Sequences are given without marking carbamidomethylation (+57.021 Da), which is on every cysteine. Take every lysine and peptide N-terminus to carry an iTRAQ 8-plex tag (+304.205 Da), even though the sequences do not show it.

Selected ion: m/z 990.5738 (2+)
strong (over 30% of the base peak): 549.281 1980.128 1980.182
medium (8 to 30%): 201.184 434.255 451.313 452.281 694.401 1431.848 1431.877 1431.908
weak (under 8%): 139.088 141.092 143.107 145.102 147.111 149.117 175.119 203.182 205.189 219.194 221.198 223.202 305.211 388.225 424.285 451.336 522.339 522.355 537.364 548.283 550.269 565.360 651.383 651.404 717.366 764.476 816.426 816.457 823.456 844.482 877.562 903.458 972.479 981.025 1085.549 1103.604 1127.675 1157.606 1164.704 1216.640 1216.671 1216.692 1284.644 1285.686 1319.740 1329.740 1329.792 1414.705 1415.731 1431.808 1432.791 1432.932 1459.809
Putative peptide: EDPAVSSLLIEAK
Est. probability: 0.99
Modifications: only the fixed ones
Theoretical neutral mass: 1979.1400 Da
Precursor error: -3.5 ppm
Explained intensity: 52%
Backbone bonds with an ion: 10 of 12
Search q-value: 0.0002
Peak identities: y1 451.313, y2 522.355, y3 651.404, y4 764.476, y5 877.562, y8 1164.704, y11 1431.877, b1 434.255, b2 549.281, b4 717.366, b5 816.426, b6 903.458, b8 1103.604, b9 1216.671, b10 1329.740, b7-H2O 972.479, p 1980.128, tag ion 305.211

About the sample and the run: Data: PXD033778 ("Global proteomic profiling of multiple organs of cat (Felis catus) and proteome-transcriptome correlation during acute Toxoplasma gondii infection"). This one is from Felis catus. Experimental condition: time: 7 days post-infection. Protease for the digest: trypsin. Data acquired on TripleTOF 5600.